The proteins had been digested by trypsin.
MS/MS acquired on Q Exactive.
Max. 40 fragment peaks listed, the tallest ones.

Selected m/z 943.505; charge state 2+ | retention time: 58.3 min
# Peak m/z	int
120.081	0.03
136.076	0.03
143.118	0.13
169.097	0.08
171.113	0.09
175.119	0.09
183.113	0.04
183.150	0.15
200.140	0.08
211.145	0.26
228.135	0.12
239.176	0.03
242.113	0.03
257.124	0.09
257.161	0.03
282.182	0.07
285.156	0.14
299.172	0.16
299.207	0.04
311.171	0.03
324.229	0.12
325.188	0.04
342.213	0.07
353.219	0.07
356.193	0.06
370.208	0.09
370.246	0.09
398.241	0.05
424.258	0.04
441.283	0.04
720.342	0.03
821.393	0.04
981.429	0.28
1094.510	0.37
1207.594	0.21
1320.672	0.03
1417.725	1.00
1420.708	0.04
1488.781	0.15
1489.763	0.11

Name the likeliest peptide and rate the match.
1. AVGGIAPLIIC[+57.0215]TNC[+57.0215]TAVR	0.99

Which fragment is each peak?
143.118 (a(2)), 169.097 (internal-AP), 171.113 (b(2)), 175.119 (y(1)), 183.150 (internal-PL-CO), 200.140 (a(3)), 211.145 (internal-PL), 228.135 (b(3)), 257.161 (y(2)-NH3), 282.182 (internal-IAP), 285.156 (b(4)), 299.172 (internal-GGIA), 324.229 (internal-PLI), 370.246 (a(5)), 398.241 (b(5)), 720.342 (y(6)), 821.393 (y(7)), 981.429 (y(8)), 1094.510 (y(9)), 1207.594 (y(10)), 1320.672 (y(11)), 1417.725 (y(12)), 1488.781 (y(13))

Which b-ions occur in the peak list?
b2, b3, b4 and b5.